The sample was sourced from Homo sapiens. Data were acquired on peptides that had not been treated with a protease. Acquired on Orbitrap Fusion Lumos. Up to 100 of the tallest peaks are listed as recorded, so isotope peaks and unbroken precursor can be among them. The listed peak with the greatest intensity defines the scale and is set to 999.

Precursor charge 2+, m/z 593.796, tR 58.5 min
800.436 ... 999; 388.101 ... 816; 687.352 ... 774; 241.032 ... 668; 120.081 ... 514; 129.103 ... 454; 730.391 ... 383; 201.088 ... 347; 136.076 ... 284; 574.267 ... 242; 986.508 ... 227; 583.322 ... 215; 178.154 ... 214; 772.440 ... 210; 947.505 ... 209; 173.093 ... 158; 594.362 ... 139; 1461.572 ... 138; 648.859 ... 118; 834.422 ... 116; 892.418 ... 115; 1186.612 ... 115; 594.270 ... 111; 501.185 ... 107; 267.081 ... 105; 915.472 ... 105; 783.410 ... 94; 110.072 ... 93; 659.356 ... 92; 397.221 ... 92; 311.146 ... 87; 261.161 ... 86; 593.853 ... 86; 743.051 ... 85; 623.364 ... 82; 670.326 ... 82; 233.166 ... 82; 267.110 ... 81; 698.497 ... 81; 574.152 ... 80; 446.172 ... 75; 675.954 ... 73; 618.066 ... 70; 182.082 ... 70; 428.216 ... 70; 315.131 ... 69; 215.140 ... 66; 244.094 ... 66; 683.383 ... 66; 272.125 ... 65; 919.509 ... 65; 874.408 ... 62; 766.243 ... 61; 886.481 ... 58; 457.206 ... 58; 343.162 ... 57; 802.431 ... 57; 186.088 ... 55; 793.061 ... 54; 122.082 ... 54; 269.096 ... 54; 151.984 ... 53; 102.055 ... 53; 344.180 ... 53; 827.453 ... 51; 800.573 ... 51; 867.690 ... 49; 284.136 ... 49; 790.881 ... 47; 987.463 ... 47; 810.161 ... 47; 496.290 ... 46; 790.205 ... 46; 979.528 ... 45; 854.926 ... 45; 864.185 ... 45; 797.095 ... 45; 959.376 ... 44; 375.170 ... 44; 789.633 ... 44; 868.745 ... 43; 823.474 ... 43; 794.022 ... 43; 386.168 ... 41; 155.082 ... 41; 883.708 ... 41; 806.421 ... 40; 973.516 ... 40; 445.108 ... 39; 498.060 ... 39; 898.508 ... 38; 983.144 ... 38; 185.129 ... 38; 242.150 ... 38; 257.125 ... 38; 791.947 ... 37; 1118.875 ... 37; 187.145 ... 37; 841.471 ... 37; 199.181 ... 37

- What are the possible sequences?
  AEANAFSVLQH - secure

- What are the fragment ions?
  - y2, 284.136
- y3, 397.221
- y4, 496.290
- y5, 583.322
- y6, 730.391
- y8, 915.472
- y9, 986.508
- b2, 201.088
- b3, 272.125
- b4, 386.168
- b5, 457.206
- y2-NH3, 267.110
- y7-H2O, 783.410
- a2, 173.093
- internal-ANA, 257.125
- internal-EAN, 315.131
- imm E, 102.055
- imm H, 110.072
- imm F, 120.081